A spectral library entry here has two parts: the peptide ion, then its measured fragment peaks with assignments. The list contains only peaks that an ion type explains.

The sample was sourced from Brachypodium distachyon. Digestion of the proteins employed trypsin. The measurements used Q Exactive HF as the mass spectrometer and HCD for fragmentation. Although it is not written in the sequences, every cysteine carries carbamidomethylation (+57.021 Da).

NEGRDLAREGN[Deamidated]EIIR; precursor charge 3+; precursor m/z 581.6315
112.088:125 (imm. R-NH3)
158.093:170 (y(1)-NH3)
175.119:999 (y(1))
216.097:247 (a(2))
244.093:139 (b(2))
500.603:351 (y(13)^3)
530.332:860 (y(4))
572.242:300 (b(5))
575.954:325 (precursor-NH3^3)
586.327:319 (y(10)^2)
607.282:899 (b(11)^2)
643.840:131 (y(11)^2)
671.804:274 (b(12)^2)
702.378:167 (y(6))
728.347:184 (b(13)^2)
784.889:130 (b(14)^2)
How sure: 99%